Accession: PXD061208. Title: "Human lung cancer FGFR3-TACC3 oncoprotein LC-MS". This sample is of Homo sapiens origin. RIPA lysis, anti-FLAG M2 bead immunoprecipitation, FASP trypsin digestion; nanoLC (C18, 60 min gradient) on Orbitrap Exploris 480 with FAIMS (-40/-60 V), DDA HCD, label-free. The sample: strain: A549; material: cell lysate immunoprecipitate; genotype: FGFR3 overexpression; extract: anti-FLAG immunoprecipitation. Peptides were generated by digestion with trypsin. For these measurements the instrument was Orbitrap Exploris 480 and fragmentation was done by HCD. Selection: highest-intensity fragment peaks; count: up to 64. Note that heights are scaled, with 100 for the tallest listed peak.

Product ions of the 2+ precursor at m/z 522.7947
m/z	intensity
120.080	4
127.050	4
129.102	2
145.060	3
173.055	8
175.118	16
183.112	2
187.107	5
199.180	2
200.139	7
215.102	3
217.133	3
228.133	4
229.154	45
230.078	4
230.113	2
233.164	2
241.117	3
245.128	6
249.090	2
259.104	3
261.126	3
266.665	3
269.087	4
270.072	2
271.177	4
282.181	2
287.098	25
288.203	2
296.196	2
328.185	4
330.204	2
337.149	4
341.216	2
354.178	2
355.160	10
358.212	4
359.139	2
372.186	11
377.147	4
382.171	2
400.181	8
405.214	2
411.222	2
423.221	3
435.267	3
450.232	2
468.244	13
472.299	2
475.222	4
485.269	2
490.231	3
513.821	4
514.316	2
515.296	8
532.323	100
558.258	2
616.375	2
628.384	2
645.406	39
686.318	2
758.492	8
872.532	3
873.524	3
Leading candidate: GDNLLPFLR
Probability: 99%
Modified residues: none
Elemental formula: C48H77N13O13
Calculated mass: 1043.5764 Da
Share of listed intensity explained: 66%
Backbone bonds with an ion: 7 of 8
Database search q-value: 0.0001
Precursor neutral mass: 1043.575 Da
Marked peaks: 120.080 (imm F), 145.060 (a2), 173.055 (b2), 175.118 (y1), 200.139 (internal-NL-CO), 217.133 (internal-PF-CO), 228.133 (internal-NL), 230.078 (internal-DN), 245.128 (internal-PF), 259.104 (a3), 266.665 (y4 2+), 269.087 (b3-H2O), 270.072 (b3-NH3), 271.177 (y2-NH3), 287.098 (b3), 288.203 (y2), 341.216 (internal-NLL), 358.212 (internal-LPF), 372.186 (a4), 382.171 (b4-H2O), 400.181 (b4), 435.267 (y3), 514.316 (y4-H2O), 515.296 (y4-NH3), 532.323 (y4), 628.384 (y5-NH3), 645.406 (y5), 758.492 (y6), 872.532 (y7)